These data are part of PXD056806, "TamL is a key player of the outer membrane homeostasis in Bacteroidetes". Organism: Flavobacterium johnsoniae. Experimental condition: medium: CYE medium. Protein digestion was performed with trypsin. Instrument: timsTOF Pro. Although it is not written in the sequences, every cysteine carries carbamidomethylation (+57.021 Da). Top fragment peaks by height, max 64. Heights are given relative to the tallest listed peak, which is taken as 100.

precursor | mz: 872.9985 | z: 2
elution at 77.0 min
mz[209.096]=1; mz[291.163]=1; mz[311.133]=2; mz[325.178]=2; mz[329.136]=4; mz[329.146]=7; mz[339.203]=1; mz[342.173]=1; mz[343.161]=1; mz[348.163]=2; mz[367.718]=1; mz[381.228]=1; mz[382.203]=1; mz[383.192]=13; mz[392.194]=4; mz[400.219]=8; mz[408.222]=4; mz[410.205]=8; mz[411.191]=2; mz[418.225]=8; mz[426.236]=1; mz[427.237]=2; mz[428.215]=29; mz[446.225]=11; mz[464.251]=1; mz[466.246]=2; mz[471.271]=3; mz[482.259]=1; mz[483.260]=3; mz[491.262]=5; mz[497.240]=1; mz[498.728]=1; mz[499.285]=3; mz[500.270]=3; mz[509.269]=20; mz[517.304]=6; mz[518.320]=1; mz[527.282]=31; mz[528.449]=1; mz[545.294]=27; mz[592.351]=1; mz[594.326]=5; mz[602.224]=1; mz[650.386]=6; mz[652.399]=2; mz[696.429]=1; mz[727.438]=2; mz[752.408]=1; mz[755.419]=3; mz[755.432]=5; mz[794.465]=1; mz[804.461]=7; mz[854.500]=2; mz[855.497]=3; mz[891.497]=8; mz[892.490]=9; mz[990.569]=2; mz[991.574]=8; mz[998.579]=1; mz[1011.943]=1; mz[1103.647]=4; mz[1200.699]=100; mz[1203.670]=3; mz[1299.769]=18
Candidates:
1) GTTSVVPIVSPISGFVGK - good, 90%
Monoisotopic mass: 1743.9771 Da | Error: +3.1 ppm | Share of listed intensity explained: 63% | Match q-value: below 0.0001 | Protein match: Membrane fusion protein, cobalt-zinc-cadmium efflux system (SAMN05444388_104239, A0A1M5MPP1) | Location: 201-218 | Order not shown by the fragments: G1-V5, P11-I12, S13-K18
Annotated peaks: y6+ = 594.326, y8+ = 804.461, y9+ = 891.497, y10+ = 990.569, y11+ = 1103.647, y12+ = 1200.699, y13+ = 1299.769, y13++ = 650.386, b5+ = 446.225, b6+ = 545.294, b8+ = 755.432, b9+ = 854.500, b4-H2O+ = 329.146, b5-H2O+ = 428.215, b6-H2O+ = 527.282, a8+ = 727.438